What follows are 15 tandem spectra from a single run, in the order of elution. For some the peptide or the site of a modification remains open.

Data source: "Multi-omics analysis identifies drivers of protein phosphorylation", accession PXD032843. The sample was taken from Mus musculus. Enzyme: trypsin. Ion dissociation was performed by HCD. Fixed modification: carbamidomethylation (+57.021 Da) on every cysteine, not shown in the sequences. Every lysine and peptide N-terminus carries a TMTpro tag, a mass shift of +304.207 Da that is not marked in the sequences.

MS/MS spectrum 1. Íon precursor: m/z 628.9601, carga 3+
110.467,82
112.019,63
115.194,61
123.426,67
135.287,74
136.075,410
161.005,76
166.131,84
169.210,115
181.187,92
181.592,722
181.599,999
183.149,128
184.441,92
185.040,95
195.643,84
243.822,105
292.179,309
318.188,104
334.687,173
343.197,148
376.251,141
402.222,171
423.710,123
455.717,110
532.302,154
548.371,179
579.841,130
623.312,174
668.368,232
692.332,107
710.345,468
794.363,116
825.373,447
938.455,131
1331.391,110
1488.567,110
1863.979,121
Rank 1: ASS(+79.97)PGYIDSPTYSR
Reliability: likely, 70%
Close rivals: AS(+79.97)SPGYIDSPTYSR (long shot, 15%)
Too few site-determining ions to place the modification firmly.
Identified fragments (top candidate):
y6	710.35
y7	825.37
immonium Y	136.08
y5	623.31
b3-H3PO4	532.30
b1	376.25
y8	938.46
y6-H2O	692.33

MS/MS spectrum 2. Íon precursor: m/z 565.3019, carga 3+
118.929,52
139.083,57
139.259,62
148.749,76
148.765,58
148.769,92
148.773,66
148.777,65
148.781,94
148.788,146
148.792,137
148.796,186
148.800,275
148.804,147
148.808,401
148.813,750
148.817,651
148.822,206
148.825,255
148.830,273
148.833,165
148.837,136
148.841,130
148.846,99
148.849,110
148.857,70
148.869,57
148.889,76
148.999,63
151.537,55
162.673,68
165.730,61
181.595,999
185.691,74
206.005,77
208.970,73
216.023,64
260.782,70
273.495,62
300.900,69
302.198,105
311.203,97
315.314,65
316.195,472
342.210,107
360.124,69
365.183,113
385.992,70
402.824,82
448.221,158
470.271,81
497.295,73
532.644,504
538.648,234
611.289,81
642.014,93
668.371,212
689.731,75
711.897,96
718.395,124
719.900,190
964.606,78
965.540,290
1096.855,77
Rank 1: S(+79.97)RTPSLPTPPTR
Reliability: toss-up, 50%
Close rivals: SRT(+79.97)PSLPTPPTR (toss-up, 40%)
Too few site-determining ions to place the modification firmly.
Identified fragments (top candidate):
precursor-H3PO4 3+	532.64
b3-H3PO4 2+	316.20
y9	965.54
y6	668.37
b5-H2O 2+	448.22
b3 2+	365.18
y4	470.27
b2-NH3	611.29

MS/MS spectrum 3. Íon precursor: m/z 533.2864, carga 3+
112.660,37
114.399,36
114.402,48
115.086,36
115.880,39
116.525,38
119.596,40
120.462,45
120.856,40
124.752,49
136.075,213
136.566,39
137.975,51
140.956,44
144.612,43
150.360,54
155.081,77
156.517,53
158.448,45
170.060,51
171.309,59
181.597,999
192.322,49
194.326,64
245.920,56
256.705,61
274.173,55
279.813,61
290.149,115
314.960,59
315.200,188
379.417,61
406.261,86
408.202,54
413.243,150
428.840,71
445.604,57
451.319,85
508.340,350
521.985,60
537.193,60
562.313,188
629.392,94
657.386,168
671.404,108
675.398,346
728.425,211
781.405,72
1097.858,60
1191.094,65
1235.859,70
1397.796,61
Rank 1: TS(+79.97)SLPGYGK
Reliability: toss-up, 50%
Close rivals: TSS(+79.97)LPGYGK (toss-up, 45%)
Too few site-determining ions to place the modification firmly.
Identified fragments (top candidate):
y2	508.34
b4-H3PO4	675.40
immonium Y	136.08
y4	728.43
b3-H3PO4	562.31
y5 2+	413.24
y3	671.40
b1	406.26
y1	451.32

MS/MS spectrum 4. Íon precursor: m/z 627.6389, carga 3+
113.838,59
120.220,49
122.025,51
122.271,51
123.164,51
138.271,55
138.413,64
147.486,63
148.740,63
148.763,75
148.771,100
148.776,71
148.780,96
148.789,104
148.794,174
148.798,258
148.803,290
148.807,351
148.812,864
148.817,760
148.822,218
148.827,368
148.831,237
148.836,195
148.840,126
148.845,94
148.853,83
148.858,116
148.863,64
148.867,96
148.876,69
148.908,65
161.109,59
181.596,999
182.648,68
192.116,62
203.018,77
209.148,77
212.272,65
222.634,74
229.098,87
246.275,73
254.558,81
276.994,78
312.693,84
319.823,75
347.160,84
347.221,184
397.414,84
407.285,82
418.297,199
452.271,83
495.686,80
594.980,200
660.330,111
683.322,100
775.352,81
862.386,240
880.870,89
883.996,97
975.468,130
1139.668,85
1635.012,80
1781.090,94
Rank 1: LHS(+79.97)PSLSDEENLR
Reliability: very likely, 90%
Mods: phosphorylation on S3; Explained intensity: 12%; Bond coverage: 5 of 12
Identified fragments:
y7	862.39
precursor-H3PO4 3+	594.98
b1	418.30
y8	975.47
y5	660.33
y12-H3PO4 2+	683.32
b3-H3PO4 2+	312.69
y6	775.35

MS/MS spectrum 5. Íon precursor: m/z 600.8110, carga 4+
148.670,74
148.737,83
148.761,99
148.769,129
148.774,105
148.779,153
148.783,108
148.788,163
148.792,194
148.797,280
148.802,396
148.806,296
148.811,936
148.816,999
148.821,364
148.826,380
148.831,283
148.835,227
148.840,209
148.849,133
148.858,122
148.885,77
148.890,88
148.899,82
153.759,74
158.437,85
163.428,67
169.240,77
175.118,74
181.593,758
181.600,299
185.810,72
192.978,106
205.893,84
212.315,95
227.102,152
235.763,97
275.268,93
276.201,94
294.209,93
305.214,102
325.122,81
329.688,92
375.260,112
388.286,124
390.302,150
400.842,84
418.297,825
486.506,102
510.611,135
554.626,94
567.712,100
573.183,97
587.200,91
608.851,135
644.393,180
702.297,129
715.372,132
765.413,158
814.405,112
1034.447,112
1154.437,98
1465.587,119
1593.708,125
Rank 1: IPEEPTDKS(+79.97)PETVNR
Reliability: very likely, 90%
Mods: phosphorylation on S9; Explained intensity: 16%; Bond coverage: 5 of 14
Identified fragments:
b1	418.30
b3	644.39
y11-H3PO4 2+	765.41
a1	390.30
y8-H3PO4 2+	608.85
y6	715.37
y11 2+	814.41
whole tag	305.21
y1	175.12

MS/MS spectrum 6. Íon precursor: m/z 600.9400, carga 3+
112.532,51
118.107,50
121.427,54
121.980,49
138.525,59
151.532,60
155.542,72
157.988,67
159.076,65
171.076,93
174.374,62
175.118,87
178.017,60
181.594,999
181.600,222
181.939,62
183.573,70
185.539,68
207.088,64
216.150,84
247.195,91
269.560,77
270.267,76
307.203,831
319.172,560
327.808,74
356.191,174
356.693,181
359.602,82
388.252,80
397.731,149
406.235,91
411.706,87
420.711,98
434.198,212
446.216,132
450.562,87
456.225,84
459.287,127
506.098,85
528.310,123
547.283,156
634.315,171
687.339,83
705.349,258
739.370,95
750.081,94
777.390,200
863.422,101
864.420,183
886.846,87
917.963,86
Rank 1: T(+79.97)AS(+79.97)LTSAASIDGSR
Reliability: very likely, 85%
Close rivals: T(+79.97)ASLT(+79.97)SAASIDGSR (long shot, 15%)
Too few site-determining ions to place the modification firmly.
Mods: phosphorylation on T1 and phosphorylation on S3; Explained intensity: 25%; Bond coverage: 7 of 13
Identified fragments (top candidate):
y3	319.17
y7	705.35
y4	434.20
y6	634.32
y5	547.28
b2-H3PO4	459.29
y9	863.42
b4-H3PO4	739.37
y1	175.12
y7-H2O	687.34

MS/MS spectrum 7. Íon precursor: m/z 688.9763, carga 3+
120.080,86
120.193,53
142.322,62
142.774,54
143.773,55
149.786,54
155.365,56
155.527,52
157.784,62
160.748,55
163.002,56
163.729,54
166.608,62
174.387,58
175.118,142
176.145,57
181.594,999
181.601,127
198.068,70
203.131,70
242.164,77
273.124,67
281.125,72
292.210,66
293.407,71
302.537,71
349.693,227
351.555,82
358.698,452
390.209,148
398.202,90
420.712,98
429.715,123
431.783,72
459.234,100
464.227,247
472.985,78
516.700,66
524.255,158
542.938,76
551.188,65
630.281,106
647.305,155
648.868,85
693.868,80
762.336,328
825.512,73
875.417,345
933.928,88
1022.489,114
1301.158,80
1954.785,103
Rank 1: GSES(+79.97)PNSFLDQESQR
Reliability: likely, 80%
Close rivals: GS(+79.97)ESPNSFLDQESQR (long shot, 10%)
Too few site-determining ions to place the modification firmly.
Identified fragments (top candidate):
y7	875.42
y6	762.34
y5	647.31
y3	390.21
y1	175.12
y8	1022.49
y5-NH3	630.28
immonium F	120.08

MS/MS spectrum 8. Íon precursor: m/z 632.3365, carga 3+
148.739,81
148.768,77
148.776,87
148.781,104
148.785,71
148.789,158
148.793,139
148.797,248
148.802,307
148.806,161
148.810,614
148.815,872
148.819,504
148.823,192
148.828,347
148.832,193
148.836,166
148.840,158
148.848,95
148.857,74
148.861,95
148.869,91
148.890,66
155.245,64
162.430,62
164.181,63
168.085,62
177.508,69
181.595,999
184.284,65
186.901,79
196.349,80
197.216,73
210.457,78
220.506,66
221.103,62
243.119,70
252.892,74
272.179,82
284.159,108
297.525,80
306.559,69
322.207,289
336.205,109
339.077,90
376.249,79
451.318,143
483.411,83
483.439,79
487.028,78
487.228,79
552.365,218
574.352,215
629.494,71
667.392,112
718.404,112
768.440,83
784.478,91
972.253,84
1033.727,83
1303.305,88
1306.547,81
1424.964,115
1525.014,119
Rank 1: SLS(+79.97)PLSGTTDTK
Reliability: very likely, 85%
Mods: phosphorylation on S3; Explained intensity: 9%; Bond coverage: 4 of 11
Identified fragments:
y2	552.37
b3-H3PO4	574.35
y1	451.32
y3	667.39
b5-H3PO4	784.48
y4	768.44

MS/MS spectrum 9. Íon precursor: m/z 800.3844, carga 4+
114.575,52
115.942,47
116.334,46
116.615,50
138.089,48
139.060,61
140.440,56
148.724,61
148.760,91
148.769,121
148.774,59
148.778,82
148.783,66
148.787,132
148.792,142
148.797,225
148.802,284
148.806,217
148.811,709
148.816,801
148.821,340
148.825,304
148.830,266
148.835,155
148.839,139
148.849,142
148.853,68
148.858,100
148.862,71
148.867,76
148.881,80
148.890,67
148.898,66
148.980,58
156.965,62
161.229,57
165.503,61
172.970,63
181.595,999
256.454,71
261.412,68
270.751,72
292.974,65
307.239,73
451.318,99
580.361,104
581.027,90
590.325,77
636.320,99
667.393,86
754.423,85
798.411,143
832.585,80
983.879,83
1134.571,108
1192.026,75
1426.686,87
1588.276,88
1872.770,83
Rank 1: M(+15.99)PETNQLHLPNPSSQADS(+79.97)PSSEK
Reliability: toss-up, 55%
Close rivals: M(+15.99)PETNQLHLPNPSS(+79.97)QADSPSSEK (long shot, 20%); M(+15.99)PETNQLHLPNPS(+79.97)SQADSPSSEK (long shot, 15%)
Too few site-determining ions to place the modification firmly.
Identified fragments (top candidate):
b11 2+	798.41
b7	1134.57
y2	580.36
y1	451.32
b8 2+	636.32
y3	667.39
y4	754.42

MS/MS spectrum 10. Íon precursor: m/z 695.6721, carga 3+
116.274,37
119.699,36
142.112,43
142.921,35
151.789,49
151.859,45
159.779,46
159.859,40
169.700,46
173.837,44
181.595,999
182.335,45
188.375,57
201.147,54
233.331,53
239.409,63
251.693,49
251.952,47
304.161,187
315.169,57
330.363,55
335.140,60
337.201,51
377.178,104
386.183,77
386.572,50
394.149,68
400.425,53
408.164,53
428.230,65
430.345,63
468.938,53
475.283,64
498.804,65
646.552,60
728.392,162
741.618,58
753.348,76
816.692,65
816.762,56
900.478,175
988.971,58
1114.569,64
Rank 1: ST(+79.97)PTAEDVTAPLVDER
Reliability: toss-up, 60%
Close rivals: S(+79.97)TPTAEDVTAPLVDER (long shot, 25%)
Too few site-determining ions to place the modification firmly.
Identified fragments (top candidate):
y2	304.16
y8	900.48
y6	728.39
b4-H2O	753.35
b2-H3PO4	475.28
y10	1114.57

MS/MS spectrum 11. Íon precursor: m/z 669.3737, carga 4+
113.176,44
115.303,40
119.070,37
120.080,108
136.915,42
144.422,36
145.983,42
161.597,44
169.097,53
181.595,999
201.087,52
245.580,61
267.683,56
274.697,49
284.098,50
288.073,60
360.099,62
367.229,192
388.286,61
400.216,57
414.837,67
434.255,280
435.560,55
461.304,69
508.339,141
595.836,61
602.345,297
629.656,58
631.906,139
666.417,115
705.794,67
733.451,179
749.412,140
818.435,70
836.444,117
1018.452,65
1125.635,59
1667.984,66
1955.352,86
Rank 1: EPAFSPALQS(+79.97)PKPQGK
Reliability: near certain, 99%
Mods: phosphorylation on S10; Explained intensity: 43%; Bond coverage: 7 of 15
Identified fragments:
b3	602.35
b1	434.26
y4 2+	367.23
y4	733.45
y2	508.34
b4	749.41
y6 2+	631.91
b5	836.44
y7-H3PO4 2+	666.42
immonium F	120.08
b5-H2O	818.44
int. PA	169.10

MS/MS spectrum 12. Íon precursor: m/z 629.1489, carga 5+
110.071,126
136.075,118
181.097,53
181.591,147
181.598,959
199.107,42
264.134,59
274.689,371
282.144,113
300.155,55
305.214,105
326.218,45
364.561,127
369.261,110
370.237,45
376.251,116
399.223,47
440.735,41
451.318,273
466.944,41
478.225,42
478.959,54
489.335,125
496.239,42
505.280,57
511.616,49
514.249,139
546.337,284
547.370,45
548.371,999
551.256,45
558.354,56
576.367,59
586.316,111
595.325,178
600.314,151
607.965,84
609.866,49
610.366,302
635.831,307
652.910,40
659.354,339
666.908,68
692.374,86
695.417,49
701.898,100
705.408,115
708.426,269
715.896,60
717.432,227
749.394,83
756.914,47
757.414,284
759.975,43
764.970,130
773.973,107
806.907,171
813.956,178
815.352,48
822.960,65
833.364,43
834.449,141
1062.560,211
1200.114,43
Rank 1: KLS(+79.97)GDQITLPTTVDYSSVPK
Reliability: very likely, 90%
Mods: phosphorylation on S3; Explained intensity: 52%; Bond coverage: 7 of 19
Identified fragments:
y2	548.37
y2 2+	274.69
b6 2+	659.35
b6-H3PO4 2+	610.37
b8-H2O 2+	757.41
b5-H3PO4 2+	546.34
y1	451.32
b8-H3PO4 2+	717.43
b5 2+	595.33
b9-H2O 2+	813.96
int. PTTVD	514.25
immonium Y	136.08
int. PTT-H2O	282.14
b5-H2O 2+	586.32
b1 2+	369.26
b9-H3PO4 2+	773.97
whole tag	305.21
y10-NH3 2+	692.37
b7-H3PO4 2+	666.91
b9 2+	822.96
b7 2+	715.90
int. PTT	300.16
int. PT-H2O	181.10
int. PTTV	399.22
int. PT	199.11

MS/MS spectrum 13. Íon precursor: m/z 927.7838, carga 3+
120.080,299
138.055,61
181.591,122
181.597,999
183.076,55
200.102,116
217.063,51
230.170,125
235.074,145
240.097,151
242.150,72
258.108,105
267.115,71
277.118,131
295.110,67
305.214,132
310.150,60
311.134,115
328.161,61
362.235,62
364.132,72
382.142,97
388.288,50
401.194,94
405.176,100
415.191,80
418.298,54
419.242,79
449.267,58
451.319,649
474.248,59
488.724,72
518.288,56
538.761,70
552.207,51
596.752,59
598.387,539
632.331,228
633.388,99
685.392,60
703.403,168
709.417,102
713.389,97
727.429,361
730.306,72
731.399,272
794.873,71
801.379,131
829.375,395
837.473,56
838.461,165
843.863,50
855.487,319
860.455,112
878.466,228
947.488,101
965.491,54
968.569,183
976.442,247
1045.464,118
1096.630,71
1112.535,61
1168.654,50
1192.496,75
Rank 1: GSS(+79.97)NVFSM(+15.99)FEQAQIQEFK
Reliability: very likely, 95%
Mods: phosphorylation on S3 and oxidation on M8; Explained intensity: 69%; Bond coverage: 11 of 17
Identified fragments:
y1	451.32
y2	598.39
b5	829.38
y3	727.43
y4	855.49
immonium F	120.08
b5-H3PO4	731.40
b6	976.44
b4-H3PO4	632.33
b6-H3PO4	878.47
y5	968.57
y4-NH3	838.46
int. EQ-H2O	240.10
int. SM(+15.99)	235.07
whole tag	305.21
int. FE	277.12
a5	801.38
b7-H2O	1045.46
int. QA	200.10
int. EQ	258.11
y3-H2O	709.42
int. FEQ	405.18
int. FSM(+15.99)	382.14
y4-H2O 2+	419.24
b8-H2O	1192.50
int. QI	242.15
b4	730.31
int. FSM(+15.99)-H2O	364.13
int. M(+15.99)F-CO	267.12
y6	1096.63
int. M(+15.99)F	295.11
b1	362.24
b8-H3PO4	1112.54
int. QAQ	328.16
b2	449.27
b3-H3PO4	518.29
y4-H2O	837.47
b7-H3PO4	965.49
int. M(+15.99)FEQ	552.21
int. SM(+15.99)-H2O	217.06

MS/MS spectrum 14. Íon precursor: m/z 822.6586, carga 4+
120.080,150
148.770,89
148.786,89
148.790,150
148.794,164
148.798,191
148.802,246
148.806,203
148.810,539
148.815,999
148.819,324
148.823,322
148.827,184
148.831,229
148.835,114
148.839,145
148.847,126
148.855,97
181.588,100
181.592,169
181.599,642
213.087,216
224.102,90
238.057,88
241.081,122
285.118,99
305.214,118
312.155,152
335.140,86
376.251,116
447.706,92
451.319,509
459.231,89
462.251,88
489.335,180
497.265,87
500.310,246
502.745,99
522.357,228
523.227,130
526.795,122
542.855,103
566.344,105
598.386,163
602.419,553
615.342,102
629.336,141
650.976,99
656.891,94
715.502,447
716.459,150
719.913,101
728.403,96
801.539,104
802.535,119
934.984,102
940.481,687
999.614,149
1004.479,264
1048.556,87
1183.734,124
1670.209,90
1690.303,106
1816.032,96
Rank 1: ALLLSQS(+79.97)LAEGCVESLEVPDVAVSNM(+15.99)R
Reliability: likely, 80%
Close rivals: ALLLS(+79.97)QSLAEGCVESLEVPDVAVSNM(+15.99)R (long shot, 10%)
Too few site-determining ions to place the modification firmly.
Identified fragments (top candidate):
y9-CH4SO	940.48
b3	602.42
b4	715.50
y9	1004.48
b2	489.34
b7-H3PO4	999.61
y6-CH4SO	629.34
y4	523.23
b9-H3PO4	1183.73
b5	802.54
whole tag	305.21
b1	376.25
y9 2+	502.75
y7-CH4SO	728.40
y4-CH4SO	459.23

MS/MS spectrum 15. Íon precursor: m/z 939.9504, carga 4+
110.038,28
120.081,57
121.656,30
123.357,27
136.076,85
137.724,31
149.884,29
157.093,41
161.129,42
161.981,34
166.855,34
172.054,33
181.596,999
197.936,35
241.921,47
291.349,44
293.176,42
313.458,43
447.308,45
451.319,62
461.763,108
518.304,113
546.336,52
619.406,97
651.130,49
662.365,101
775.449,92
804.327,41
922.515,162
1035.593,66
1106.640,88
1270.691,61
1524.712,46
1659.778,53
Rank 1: ELDLFLAYYVQEQDSGQSGS(+79.97)PSHSDPAK
Reliability: long shot, 30%
Close rivals: ELDLFLAYYVQEQDSGQSGSPSHS(+79.97)DPAK (long shot, 15%); ELDLFLAYYVQEQDS(+79.97)GQSGSPSHSDPAK (long shot, 10%); ELDLFLAYYVQEQDSGQSGSPS(+79.97)HSDPAK (long shot, 10%)
Too few site-determining ions to place the modification firmly.
Identified fragments (top candidate):
b5	922.52
b3	662.37
y3	619.41
b4	775.45
b7	1106.64
immonium Y	136.08
b6	1035.59
y1	451.32
immonium F	120.08